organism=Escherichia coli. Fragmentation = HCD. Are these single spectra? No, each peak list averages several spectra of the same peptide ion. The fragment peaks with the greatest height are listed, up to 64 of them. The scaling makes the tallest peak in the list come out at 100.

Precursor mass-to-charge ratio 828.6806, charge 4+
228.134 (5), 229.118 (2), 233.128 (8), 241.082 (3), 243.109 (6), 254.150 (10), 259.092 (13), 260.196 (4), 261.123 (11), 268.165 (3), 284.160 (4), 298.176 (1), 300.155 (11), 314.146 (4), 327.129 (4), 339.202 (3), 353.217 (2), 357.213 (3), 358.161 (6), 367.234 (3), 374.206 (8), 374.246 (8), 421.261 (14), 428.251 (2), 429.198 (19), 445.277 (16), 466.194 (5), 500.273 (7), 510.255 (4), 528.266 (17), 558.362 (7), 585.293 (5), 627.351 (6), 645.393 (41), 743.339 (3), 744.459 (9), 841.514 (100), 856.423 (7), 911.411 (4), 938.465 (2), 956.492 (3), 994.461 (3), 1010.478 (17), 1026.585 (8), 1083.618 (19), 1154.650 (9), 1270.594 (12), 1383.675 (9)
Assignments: y8 (841.514), y6 (645.393), b4 (429.198), y11 (1083.618), b5 (528.266), b10 (1010.478), y4 (445.277), y8(2+) (421.261), internal-EE (259.092), b12 (1270.594), b3 (300.155), internal-PY (261.123), internal-VGP (254.150), y12 (1154.650), y7 (744.459), b13 (1383.675), internal-PY-CO (233.128), y10 (1026.585), internal-PYI (374.206), y5 (558.362), a5 (500.273), internal-GGQ (243.109), internal-EEV (358.161), b6 (585.293), internal-NL (228.134), internal-AGGQ (314.146), internal-PVS (284.160), y2 (260.196), b5-H2O (510.255), b9 (911.411), internal-PN[Deamidated]N (327.129), internal-EE-H2O (241.082), y3-NH3 (357.213), internal-EV (229.118), y4-NH3 (428.251)
Peptide candidates:
1. GIEEVGPN[Deamidated]NVPYIVATITSN[Deamidated]SAGGQPVSLANLK, uncertain
2. GIEEVGPNN[Deamidated]VPYIVATITSN[Deamidated]SAGGQPVSLANLK, uncertain
The doubt is over which residue is modified.
Protein: Tryptophanase (tnaA, P0A853); Location: 179-211; Organism: Escherichia coli